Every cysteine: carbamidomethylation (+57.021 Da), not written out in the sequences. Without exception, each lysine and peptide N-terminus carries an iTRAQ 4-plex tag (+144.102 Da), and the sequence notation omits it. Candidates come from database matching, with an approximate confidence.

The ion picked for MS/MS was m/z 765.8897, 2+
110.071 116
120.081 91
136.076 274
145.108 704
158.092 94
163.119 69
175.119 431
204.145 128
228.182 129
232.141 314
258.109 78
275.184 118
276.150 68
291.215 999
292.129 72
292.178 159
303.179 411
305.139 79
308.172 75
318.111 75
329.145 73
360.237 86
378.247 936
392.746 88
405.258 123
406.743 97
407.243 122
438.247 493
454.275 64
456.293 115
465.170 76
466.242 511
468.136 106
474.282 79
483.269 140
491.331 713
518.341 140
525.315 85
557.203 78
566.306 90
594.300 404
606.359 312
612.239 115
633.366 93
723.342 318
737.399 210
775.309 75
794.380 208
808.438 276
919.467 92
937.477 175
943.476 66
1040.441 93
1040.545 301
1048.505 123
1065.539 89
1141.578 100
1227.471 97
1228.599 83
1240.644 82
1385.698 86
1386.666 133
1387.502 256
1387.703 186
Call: SAYQEAMDISK
Match confidence: 99%
Chemical formula: C60[13C]6H107N15[15N]2O22S | Theoretical neutral mass: 1529.7639 Da | Error: +0.6 ppm | Matched intensity: 67% | Source protein: 14-3-3 protein sigma (Sfn, O70456) | Residues: 149-159 | Observed mass: 1529.765 Da | Order not shown by the fragments: none
Fragment assignments:
136.076	Y immonium
145.108	intact tag
204.145	a1
232.141	b1
258.109	int. QE
275.184	a2
291.215	y1
292.129	int. YQ
303.179	b2
318.111	int. AMD
329.145	int. QEA
360.237	y2-H2O
378.247	y2
438.247	a3
466.242	b3
491.331	y3
566.306	a4
594.300	b4
606.359	y4
723.342	b5
737.399	y5
794.380	b6
808.438	y6
919.467	y7-H2O
937.477	y7
1040.441	b8
1048.505	y8-NH3
1065.539	y8
1228.599	y9

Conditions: Origin (species): Mus musculus. The sample: material: sperm; itraq mix: Cmtm4 knockout and wild type. Protease for the digest: trypsin. The instrument in this experiment was Q Exactive.